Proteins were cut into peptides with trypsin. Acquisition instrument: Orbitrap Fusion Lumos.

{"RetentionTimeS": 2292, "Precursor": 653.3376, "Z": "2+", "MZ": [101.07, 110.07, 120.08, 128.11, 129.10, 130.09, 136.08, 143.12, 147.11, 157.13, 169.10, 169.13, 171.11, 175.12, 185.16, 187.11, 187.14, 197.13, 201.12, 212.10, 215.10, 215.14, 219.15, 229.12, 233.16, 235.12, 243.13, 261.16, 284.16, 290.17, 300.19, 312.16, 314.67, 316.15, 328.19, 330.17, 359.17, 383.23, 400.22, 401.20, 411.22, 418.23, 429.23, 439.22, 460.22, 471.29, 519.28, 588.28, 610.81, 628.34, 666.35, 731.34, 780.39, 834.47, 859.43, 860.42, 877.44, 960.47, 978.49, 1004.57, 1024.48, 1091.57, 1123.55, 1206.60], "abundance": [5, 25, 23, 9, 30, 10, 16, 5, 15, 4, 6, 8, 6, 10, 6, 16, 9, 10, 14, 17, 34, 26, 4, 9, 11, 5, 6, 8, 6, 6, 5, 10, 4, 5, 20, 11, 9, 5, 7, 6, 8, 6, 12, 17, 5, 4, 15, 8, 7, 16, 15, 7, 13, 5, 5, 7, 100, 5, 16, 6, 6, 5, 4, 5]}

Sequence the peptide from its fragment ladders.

At charge 2+, a precursor m/z of 653.3376 gives a neutral mass of 1304.661 Da.

Start at 19.018 (water plus a proton) and follow the y series from the C-terminus:
y1 147.11: +128.09 = K
y2 290.17: +143.06 = E(+14.02)
y3 418.23: +128.06 = Q
y4 519.28: +101.05 = T
y5 666.35: +147.07 = F
y6 780.39: +114.04 = N
y7 877.44: +97.05 = P
y8 978.49: +101.05 = T
y9 1091.57: +113.08 = L/I
y10 1206.60: +115.03 = D
From the last y ion to the whole peptide (MH+): 99.07 = V

b ladder as read from the N-terminus, with a proton (1.007) as the base:
b2 215.10: +214.09 = a gap that could be D + V
b3 328.19: +113.09 = L/I
b4 429.23: +101.04 = T

The matched peptide is VDLTPNFTQE[Methyl]K, calculated mass 1304.661 Da. The mass differences alone cannot distinguish L from I.

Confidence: fairly high
Ion assignments: imm. Q at 101.07, imm. F at 120.08, y1-H2O at 129.10, y1-NH3 at 130.09, y1 at 147.11, a2 at 187.11, internal-LT-CO at 187.14, internal-LT-H2O at 197.13, internal-DL-CO at 201.12, internal-PN at 212.10, b2 at 215.10, internal-LT at 215.14, internal-DL at 229.12, y2 at 290.17, a3 at 300.19, internal-DLT-H2O at 312.16, b3 at 328.19, internal-DLT at 330.17, internal-PNF at 359.17, y3-H2O at 400.22, y3-NH3 at 401.20, b4-H2O at 411.22, y3 at 418.23, b4 at 429.23, y7(2+) at 439.22, internal-TPNF at 460.22, y4 at 519.28, internal-PNFTQ at 588.28, y5 at 666.35, internal-PNFTQE[Methyl] at 731.34, y6 at 780.39, y7-H2O at 859.43, y7-NH3 at 860.42, y7 at 877.44, y8-H2O at 960.47, y8 at 978.49, y9 at 1091.57, y10 at 1206.60